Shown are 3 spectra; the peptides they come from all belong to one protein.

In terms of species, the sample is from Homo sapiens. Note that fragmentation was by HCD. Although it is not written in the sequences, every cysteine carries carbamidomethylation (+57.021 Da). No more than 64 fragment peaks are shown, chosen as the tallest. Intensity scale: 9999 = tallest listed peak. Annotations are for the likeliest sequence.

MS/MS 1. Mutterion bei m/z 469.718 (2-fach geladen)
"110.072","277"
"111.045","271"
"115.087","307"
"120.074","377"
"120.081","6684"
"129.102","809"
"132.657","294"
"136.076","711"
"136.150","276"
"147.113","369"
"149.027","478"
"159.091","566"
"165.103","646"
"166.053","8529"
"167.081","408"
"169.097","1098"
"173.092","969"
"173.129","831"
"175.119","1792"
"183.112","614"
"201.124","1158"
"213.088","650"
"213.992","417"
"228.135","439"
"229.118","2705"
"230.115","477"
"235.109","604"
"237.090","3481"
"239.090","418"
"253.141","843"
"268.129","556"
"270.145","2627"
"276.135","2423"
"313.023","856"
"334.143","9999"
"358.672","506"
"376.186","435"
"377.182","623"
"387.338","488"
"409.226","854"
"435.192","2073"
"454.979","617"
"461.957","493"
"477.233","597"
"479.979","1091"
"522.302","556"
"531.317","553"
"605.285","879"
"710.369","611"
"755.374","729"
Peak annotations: 120.081 = imm(F), 166.053 = y(1)+, 169.097 = PA internal, 173.092 = y(2)-CH4SO+, 201.124 = a(2)+, 229.118 = b(2)+, 230.115 = QT internal, 237.090 = y(2)+, 270.145 = y(3)-CH4SO+, 276.135 = FQ internal, 334.143 = y(3)+, 376.186 = b(3)+, 377.182 = FQT internal, 435.192 = y(4)+, 605.285 = b(5)+, 755.374 = b(7)-H2O+
Potential peptides:
1. LDFQTPAM[Oxidation] - 99%

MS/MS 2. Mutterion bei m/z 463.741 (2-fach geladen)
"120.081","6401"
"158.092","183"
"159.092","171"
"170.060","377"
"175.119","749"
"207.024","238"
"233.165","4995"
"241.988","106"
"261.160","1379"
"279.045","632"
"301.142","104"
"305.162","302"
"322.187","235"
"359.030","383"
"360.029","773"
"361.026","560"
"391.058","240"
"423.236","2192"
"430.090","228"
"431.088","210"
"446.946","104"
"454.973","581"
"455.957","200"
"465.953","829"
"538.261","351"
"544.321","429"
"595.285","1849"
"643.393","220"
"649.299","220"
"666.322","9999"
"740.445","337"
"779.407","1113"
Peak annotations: 120.081 = imm(F), 158.092 = y(1)-NH3+, 175.119 = y(1)+, 233.165 = a(2)+, 261.160 = b(2)+, 305.162 = y(2)-NH3+, 322.187 = y(2)+, 423.236 = y(3)+, 538.261 = y(4)+, 595.285 = y(5)+, 649.299 = y(6)-NH3+, 666.322 = y(6)+, 779.407 = y(7)+
Potential peptides:
1. FLAGDTFR - 99%

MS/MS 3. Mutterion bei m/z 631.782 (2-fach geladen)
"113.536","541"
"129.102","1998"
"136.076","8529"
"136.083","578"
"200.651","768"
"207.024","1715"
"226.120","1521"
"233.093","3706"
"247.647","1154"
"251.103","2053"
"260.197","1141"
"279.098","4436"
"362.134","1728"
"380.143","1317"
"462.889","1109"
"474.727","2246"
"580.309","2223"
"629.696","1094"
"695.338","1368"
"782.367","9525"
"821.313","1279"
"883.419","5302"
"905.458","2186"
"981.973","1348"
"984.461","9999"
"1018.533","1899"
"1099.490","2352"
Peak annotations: 136.076 = imm(Y), 251.103 = a(2)+, 279.098 = b(2)+, 362.134 = b(3)-H2O+, 380.143 = b(3)+, 580.309 = y(4)+, 695.338 = y(5)+, 782.367 = y(6)+, 883.419 = y(7)+, 984.461 = y(8)+, 1099.490 = y(9)+
Potential peptides:
1. YDTTSDEYLR - 99%

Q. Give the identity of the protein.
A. P2Y purinoceptor 1 (P2RY1, P47900).

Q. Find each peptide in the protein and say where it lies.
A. YDTTSDEYLR (203-212), LDFQTPAM (288-295), FLAGDTFR (325-332).

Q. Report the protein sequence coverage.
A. 26 of 373 residues covered (7%).